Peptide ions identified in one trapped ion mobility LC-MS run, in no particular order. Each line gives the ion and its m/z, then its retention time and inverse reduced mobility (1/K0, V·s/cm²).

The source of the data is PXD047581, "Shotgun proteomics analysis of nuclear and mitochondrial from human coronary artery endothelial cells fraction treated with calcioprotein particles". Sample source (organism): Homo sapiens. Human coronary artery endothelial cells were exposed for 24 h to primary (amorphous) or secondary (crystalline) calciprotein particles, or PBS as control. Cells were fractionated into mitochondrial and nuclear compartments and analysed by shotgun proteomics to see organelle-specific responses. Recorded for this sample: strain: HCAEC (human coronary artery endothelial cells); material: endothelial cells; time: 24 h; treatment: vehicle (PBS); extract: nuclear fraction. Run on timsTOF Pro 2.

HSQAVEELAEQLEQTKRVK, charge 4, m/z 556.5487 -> 1/K0 0.812, RT 24.8 min
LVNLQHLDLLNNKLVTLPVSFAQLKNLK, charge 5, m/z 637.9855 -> 1/K0 0.976, RT 50.0 min
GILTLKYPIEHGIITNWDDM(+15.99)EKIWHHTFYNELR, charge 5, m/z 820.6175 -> 1/K0 1.047, RT 44.6 min
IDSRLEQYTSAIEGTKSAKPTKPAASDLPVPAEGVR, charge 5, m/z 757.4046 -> 1/K0 1.017, RT 31.7 min
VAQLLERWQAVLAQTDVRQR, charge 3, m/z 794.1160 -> 1/K0 1.038, RT 41.7 min
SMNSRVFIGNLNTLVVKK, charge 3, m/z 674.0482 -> 1/K0 0.919, RT 32.2 min
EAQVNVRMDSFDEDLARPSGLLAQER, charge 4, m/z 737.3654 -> 1/K0 0.927, RT 38.2 min
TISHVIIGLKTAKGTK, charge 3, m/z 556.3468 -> 1/K0 0.855, RT 13.1 min
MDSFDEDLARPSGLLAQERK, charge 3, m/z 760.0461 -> 1/K0 1.001, RT 31.0 min
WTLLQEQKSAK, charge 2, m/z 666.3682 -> 1/K0 1.011, RT 16.9 min
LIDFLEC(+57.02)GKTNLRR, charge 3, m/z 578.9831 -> 1/K0 0.865, RT 26.4 min
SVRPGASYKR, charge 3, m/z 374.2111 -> 1/K0 0.731, RT 6.8 min
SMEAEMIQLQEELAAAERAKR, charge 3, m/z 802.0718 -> 1/K0 0.968, RT 41.5 min
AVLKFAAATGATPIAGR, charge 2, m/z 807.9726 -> 1/K0 1.086, RT 26.4 min
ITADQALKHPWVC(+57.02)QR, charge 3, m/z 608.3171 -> 1/K0 0.907, RT 20.8 min
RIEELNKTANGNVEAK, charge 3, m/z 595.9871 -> 1/K0 0.896, RT 9.1 min
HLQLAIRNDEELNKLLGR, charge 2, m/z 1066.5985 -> 1/K0 1.262, RT 32.9 min
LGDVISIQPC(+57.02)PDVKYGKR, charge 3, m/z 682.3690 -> 1/K0 0.905, RT 25.2 min
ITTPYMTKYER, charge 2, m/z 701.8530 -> 1/K0 0.999, RT 16.2 min
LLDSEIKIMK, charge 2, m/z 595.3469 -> 1/K0 0.928, RT 25.8 min
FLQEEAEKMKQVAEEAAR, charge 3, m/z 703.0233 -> 1/K0 0.951, RT 32.8 min
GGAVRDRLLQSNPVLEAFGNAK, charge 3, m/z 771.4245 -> 1/K0 0.965, RT 36.5 min
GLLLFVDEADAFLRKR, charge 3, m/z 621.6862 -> 1/K0 0.875, RT 48.5 min
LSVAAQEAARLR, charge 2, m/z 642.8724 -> 1/K0 0.997, RT 16.0 min
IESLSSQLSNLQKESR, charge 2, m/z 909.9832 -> 1/K0 1.126, RT 25.7 min
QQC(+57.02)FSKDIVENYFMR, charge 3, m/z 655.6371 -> 1/K0 0.920, RT 35.4 min
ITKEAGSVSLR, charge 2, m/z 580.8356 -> 1/K0 0.917, RT 9.6 min
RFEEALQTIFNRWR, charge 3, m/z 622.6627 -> 1/K0 0.891, RT 41.3 min
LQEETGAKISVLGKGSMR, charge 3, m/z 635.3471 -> 1/K0 0.929, RT 17.4 min
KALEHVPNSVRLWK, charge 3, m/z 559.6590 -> 1/K0 0.863, RT 18.0 min
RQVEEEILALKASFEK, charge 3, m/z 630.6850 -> 1/K0 0.913, RT 33.9 min
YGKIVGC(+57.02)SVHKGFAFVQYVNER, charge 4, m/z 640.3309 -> 1/K0 0.920, RT 27.7 min
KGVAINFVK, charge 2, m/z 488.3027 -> 1/K0 0.823, RT 16.4 min
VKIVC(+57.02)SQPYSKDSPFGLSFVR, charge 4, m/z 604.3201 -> 1/K0 0.866, RT 35.1 min
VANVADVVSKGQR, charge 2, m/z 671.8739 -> 1/K0 1.011, RT 13.4 min
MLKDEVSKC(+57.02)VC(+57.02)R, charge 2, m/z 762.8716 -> 1/K0 1.007, RT 11.2 min